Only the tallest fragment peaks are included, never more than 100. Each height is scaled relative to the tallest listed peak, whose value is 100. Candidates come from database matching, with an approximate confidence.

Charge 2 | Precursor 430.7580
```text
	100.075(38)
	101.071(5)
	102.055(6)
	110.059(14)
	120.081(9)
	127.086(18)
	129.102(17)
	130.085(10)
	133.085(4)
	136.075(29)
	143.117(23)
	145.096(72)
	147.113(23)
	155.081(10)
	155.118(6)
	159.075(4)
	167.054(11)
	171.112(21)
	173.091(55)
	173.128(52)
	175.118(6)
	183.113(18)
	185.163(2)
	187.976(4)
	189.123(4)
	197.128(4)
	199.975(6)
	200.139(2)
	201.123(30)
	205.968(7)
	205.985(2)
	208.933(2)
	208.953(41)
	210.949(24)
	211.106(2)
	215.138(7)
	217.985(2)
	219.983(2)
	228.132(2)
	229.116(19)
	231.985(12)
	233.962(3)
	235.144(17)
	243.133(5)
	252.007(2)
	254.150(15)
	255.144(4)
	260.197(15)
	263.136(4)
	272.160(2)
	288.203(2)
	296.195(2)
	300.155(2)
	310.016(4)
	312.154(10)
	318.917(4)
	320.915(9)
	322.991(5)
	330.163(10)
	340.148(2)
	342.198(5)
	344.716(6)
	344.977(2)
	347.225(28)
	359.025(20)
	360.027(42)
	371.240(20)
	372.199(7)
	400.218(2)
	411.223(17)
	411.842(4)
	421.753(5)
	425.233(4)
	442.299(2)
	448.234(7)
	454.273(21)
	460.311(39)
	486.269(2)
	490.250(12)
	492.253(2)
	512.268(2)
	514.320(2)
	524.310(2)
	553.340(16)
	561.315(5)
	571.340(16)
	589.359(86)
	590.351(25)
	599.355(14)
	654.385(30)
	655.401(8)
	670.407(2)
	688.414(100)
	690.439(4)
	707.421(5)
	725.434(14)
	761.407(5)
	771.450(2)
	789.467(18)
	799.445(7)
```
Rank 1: ATVQ(deam)LSIK (prob. 99%)
Modified residues: deamidation on Q4
Elemental formula: C38H69N9O13
Calculated monoisotopic mass: 859.5015 Da
Mass error: -0.0 ppm
Explained intensity: 40%
Bonds covered: 7 of 7
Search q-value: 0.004
Organism: Bacillus subtilis
Order taken from the database: none
Peak labels: y_1 (147.113), y_2 (260.197), y_3 (347.225), y_4 (460.311), y_5 (589.359), y_6 (688.414), y_6(2+) (344.716), y_7 (789.467), b_2 (173.091), b_3 (272.160), y_1-H2O (129.102), y_1-NH3 (130.085), y_4-H2O (442.299), y_5-H2O (571.340), y_6-H2O (670.407), y_7-H2O (771.450), b_2-H2O (155.081), b_3-H2O (254.150), a_2 (145.096), p-H2O(2+) (421.753), internal TVQ(deam)-H2O (312.154), internal TVQ(deam) (330.163)

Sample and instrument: The biological material was derived from Bacillus subtilis. Conditions of this sample: strain: NCIB3610. Cleaved with trypsin. Spectra were acquired on Q Exactive.